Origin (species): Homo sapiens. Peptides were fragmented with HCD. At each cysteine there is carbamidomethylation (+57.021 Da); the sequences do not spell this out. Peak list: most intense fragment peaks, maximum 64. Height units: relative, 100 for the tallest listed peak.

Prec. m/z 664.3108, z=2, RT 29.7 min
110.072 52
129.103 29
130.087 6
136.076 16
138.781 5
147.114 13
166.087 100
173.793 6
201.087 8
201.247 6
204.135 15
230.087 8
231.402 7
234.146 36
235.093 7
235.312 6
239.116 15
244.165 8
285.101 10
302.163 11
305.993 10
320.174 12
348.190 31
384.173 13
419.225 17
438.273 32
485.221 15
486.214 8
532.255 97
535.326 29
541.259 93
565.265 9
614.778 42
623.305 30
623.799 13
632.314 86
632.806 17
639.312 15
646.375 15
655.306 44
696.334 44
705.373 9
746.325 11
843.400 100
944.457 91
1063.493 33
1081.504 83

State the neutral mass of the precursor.
Using (m/z − 1.00728) × 2, the mass is 1326.607 Da.

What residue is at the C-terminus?
K, lysine.

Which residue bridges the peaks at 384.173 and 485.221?
A difference of 101.048 is observed; it matches threonine (T), residue mass 101.048.

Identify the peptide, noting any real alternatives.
{"VM[+15.9949]HTFGGYANSK": 0.99}

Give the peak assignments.
147.114 y1 +K, 234.146 y2 +S, 348.190 y3 +N, 419.225 y4 +A, 639.312 y6 +GY, 696.334 y7 +G, 843.400 y8 +F, 944.457 y9 +T, 1081.504 y10 +H, 541.259 y10++, 614.778 y11++ +M[+15.9949], 384.173 b3 +VM[+15.9949]H, 485.221 b4 +T, 746.325 b7 +FGG, 129.103 y1-H2O, 130.087 y1-NH3, 565.265 y5-NH3, 1063.493 y10-H2O, 532.255 y10-H2O++, 320.174 b3-CH4SO, 632.314 p-CH4SO++, 655.306 p-H2O++, 239.116 HT internal, 285.101 M[+15.9949]H internal, 110.072 Imm-H, 136.076 Imm-Y